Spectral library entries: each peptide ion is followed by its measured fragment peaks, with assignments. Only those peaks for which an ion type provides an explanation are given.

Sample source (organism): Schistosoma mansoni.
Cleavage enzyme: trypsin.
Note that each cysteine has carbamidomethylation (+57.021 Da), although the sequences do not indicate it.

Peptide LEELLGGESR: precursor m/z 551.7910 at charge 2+
84.045	18	imm. E-18
86.097	100	imm. L/I
102.055	9	imm. E
175.119	28	y1
215.139	14	a2
243.134	15	b2
262.152	6	y2
372.177	7	b3
505.236	20	y5
618.319	17	y6
731.409	4	y7
860.447	17	y8
Chance of being right: 99%

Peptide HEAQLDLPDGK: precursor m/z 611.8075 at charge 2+
86.096	41	imm. L/I
101.071	5	imm. Q
110.071	100	imm. H
129.103	43	y1-18
130.086	16	y1-17
147.113	15	y1
186.124	8	y2-18
200.103	6	internal AQ
204.134	57	y2
213.088	6	internal PD
229.119	4	internal LD
239.114	25	a2
249.098	8	b2-18
267.109	53	b2
301.150	3	y3-18
319.161	6	y3
320.135	21	b3-18
338.146	5	b3
398.204	13	y4-18
416.214	97	y4
428.213	5	internal AQLD
466.205	10	b4
529.300	26	y5
579.294	6	b5
644.323	4	y6
694.318	48	b6
807.401	9	b7
956.501	27	y9
1085.545	8	y10
Chance of being right: 99%

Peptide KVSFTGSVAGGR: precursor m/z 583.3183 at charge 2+
84.081	100	imm. K-17
101.108	7	a1
120.081	25	imm. F
158.092	15	y1-17
175.119	38	y1
546.297	6	y6
603.319	12	y7
704.366	20	y8
851.435	15	y9
920.452	7	y10-18
938.468	67	y10
1037.535	20	y11
Chance of being right: 99%

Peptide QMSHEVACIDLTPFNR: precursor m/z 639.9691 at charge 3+
133.042	15	imm. C(cam)
175.119	14	y1
201.123	19	internal EV-28
215.139	3	internal LT
217.134	3	internal PF-28
229.119	8	internal EV
245.129	3	internal PF
267.145	3	y4^2
272.136	6	y2-17
274.122	2	internal CI
354.140	2	internal SHE
359.171	3	internal PFN
389.150	9	internal CID
436.231	10	y3
467.170	3	b4-17
516.257	9	y4-17
533.283	100	y4
595.230	6	b5-18
596.214	18	b5-17
613.241	7	b5
634.332	33	y5
694.296	3	b6-18
695.283	20	b6-17
712.310	5	b6
729.404	4	y6-18
747.415	36	y6
765.337	7	b7-18
766.324	20	b7-17
783.346	16	b7
844.430	6	y7-18
862.441	49	y7
926.349	7	b8-17
943.376	16	b8
975.525	12	y8
1153.478	3	b10-18
1154.462	12	b10-17
Chance of being right: 99%